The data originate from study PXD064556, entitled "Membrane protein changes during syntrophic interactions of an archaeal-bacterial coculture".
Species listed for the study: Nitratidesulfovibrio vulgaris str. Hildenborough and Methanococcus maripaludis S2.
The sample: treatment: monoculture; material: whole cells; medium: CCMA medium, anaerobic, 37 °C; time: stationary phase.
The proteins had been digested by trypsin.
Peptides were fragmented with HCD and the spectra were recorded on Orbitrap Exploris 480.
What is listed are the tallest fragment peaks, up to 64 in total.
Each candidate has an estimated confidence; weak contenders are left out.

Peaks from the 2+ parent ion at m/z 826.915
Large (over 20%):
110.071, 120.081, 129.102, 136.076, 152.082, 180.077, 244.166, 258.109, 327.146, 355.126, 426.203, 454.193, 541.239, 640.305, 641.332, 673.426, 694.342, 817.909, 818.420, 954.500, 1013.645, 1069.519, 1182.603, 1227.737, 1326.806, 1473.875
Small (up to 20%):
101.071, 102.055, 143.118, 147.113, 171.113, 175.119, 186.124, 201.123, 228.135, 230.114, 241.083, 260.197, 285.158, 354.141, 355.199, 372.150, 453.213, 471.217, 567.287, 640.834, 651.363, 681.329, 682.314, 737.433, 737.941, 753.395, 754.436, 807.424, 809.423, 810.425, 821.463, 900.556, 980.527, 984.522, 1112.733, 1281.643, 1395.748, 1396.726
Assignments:
y1+ 147.11
y2+ 244.17
y6+ 694.34
y7+ 807.42
y8+ 954.50
y9+ 1069.52
y10+ 1182.60
y11++ 641.33
b2+ 258.11
b3+ 372.15
b4+ 471.22
y1-H2O+ 129.10
y3-H2O+ 355.20
b2-NH3+ 241.08
b3-H2O+ 354.14
b3-NH3+ 355.13
b4-H2O+ 453.21
b4-NH3+ 454.19
b5-NH3+ 567.29
b6-H2O+ 681.33
b6-NH3+ 682.31
a1+ 101.07
a2+ 230.11
prec-H2O++ 817.91
imm E 102.06
imm F 120.08
imm Y 136.08
Match: QENVLDFIGTYEPK (50%); alternatively QENVIDFIGTYEPK (50%)
Observed mass: 1651.815 Da